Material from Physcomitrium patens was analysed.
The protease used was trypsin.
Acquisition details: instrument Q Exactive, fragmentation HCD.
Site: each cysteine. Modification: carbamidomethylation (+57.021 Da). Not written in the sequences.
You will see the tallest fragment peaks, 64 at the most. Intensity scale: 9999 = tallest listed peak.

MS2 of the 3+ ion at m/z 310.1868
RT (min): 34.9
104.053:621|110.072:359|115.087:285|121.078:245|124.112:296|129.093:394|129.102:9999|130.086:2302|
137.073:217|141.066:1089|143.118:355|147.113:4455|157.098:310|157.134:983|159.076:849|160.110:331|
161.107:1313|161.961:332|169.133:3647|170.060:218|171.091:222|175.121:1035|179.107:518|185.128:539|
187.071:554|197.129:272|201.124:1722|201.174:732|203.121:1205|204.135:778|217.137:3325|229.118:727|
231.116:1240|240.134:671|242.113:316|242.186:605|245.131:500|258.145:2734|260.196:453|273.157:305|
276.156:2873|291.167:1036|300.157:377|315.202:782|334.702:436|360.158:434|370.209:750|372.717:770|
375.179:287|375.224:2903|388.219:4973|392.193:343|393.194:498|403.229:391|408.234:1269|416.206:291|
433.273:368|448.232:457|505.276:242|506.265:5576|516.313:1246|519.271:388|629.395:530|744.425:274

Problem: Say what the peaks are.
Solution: 129.102: y1-18, 130.086: y1-17, 147.113: y1, 157.134: a2, 185.128: b2, 258.145: y2-17, 300.157: b3, 315.202: y5(2+), 370.209: internal-IQQ, 372.717: y6(2+), 403.229: y3, 408.234: y7(2+), 516.313: y4, 629.395: y5, 744.425: y6

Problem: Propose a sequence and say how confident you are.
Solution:
1) IADLIQQK: firm, 99%

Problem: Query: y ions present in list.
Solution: y1, y3, y4, y5, y6 and y7.

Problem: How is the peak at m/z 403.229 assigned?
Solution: The annotation at m/z 403.229 is y3, which stands for the last 3 residues (QQK), charge 1+.

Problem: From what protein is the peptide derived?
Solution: Aspartate aminotransferase (LOC112289009, A0A2K1L8V8), residues 260 to 267 (not unique: other genes encoding it, 1).